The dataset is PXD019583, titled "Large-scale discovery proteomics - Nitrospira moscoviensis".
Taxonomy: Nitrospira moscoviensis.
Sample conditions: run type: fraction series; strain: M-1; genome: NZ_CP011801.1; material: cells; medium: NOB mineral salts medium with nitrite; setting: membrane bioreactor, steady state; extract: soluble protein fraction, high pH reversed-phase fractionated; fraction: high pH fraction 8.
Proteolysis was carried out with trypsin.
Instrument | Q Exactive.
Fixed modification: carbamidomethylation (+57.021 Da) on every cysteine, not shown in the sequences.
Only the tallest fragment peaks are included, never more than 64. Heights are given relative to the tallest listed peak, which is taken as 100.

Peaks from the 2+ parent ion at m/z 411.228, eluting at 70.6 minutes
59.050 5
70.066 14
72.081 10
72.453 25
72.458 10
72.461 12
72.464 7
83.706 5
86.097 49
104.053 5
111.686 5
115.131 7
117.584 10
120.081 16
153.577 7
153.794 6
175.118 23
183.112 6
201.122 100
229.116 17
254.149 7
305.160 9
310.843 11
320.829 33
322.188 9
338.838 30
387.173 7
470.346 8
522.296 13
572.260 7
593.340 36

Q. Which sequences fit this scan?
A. DLASLFR, probability 95%

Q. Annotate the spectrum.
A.
mz,ion
86.10,imm. L/I
120.08,imm. F
175.12,y1
201.12,a2
229.12,b2
305.16,y2-NH3
322.19,y2
522.30,y4
593.34,y5

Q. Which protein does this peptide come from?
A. Sigma-54 dependent transcriptional regulator (NITMOv2_0015, A0A0K2G6I8), residues 53 to 59.